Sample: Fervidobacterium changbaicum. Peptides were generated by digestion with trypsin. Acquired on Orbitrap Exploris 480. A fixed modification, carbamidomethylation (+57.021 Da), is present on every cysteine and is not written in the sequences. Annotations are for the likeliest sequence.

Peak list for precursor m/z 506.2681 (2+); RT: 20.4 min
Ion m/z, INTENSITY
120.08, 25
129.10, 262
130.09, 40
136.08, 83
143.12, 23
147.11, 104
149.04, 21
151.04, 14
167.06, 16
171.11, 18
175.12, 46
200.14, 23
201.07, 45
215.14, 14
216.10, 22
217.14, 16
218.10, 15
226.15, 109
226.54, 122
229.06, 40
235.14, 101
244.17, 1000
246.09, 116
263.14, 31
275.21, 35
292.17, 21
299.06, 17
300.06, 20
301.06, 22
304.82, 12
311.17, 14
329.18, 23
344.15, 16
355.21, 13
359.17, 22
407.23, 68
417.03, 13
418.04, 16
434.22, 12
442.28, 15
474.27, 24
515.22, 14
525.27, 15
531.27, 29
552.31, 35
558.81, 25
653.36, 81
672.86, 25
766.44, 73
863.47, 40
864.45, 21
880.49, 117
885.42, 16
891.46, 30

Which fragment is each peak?
147.11: y1 +K
275.21: y2 +K
552.31: y4 +NY
653.36: y5 +T
766.44: y6 +L
880.49: y7 +N
246.09: b2 +MN
359.17: b3 +L
129.10: y1-18
130.09: y1-17
863.47: y7-17
229.06: b2-17
218.10: a2
311.17: internal NLT-18
329.18: internal NLT
136.08: immonium Y

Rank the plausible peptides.
- MNLTNYKK [0.99]